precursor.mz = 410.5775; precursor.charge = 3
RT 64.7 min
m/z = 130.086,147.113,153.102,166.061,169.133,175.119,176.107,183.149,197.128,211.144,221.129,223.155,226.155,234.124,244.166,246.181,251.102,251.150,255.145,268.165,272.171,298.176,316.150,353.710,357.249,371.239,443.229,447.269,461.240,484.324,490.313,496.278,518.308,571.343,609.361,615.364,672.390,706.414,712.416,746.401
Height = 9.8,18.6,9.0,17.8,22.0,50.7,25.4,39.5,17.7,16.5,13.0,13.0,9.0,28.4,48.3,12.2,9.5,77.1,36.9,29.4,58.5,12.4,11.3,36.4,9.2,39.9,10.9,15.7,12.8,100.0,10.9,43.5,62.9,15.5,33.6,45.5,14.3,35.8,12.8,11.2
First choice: LHPVAPMLVPR
Conf.: 0.99
Mods: none | Chemical formula: C57H96N16O12S | Intensity explained: 55% | Backbone bonds with an ion: 8 of 10 | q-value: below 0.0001 | Precursor neutral mass: 1228.711 Da | Residues whose order the peaks leave open: L1-H2, P3-V4
Peak annotations: 175.119 (y1); 272.171 (y2); 371.239 (y3); 484.324 (y4); 712.416 (y6); 251.150 (b2); 447.269 (b4); 518.308 (b5); 615.364 (b6); 746.401 (b7); 255.145 (y2-NH3); 223.155 (a2); 490.313 (a5); 169.133 (internal PV-CO); 197.128 (internal PV); 268.165 (internal PVA)

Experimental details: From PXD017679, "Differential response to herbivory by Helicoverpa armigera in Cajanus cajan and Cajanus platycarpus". The sample was sourced from Cajanus cajan. The sample: material: leaf. Cleavage enzyme: trypsin. Data were collected on Q Exactive HF.